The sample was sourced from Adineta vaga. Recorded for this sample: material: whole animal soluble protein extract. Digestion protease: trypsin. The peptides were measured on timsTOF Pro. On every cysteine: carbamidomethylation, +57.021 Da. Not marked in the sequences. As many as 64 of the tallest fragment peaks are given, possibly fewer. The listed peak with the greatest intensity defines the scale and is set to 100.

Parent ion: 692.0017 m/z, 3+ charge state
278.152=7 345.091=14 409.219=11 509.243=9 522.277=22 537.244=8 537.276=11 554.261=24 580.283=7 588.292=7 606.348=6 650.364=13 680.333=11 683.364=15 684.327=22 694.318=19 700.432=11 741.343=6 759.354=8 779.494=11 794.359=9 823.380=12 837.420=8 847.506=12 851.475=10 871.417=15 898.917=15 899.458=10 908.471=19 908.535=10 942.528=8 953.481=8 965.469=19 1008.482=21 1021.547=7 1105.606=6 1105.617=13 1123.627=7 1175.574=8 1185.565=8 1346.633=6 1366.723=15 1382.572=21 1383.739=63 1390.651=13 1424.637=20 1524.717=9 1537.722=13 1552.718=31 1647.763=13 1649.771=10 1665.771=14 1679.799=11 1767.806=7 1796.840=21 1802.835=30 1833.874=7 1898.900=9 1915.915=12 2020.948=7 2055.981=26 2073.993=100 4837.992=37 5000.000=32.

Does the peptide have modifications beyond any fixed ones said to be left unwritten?
None to report.

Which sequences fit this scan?
GTLHQIAEDTHWYPFMK
Estimated confidence: firm

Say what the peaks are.
y2 = 278.152, b4 = 409.219, y4 = 522.277, b5 = 537.276, b6 = 650.364, y6 = 871.417, b15++ = 898.917, b9 = 965.469, y7 = 1008.482, b11-H2O = 1185.565, y11 = 1424.637, a13 = 1524.717, y12 = 1537.722, b13 = 1552.718, y13-H2O = 1647.763, b14 = 1649.771, y13 = 1665.771, b15 = 1796.840, y14 = 1802.835, y15-NH3 = 1898.900, y15 = 1915.915, p = 2073.993

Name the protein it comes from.
Phosphatidylinositol-glycan-specific phospholipase D (EDS130_LOCUS26382, A0A814XU11, Adineta ricciae), residues 70 to 86; it is shared, with other genes numbering 1.

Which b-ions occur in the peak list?
b4, b5, b6, b9, b13, b14 and b15.

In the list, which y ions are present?
y2, y4, y6, y7, y11, y12, y13, y14 and y15.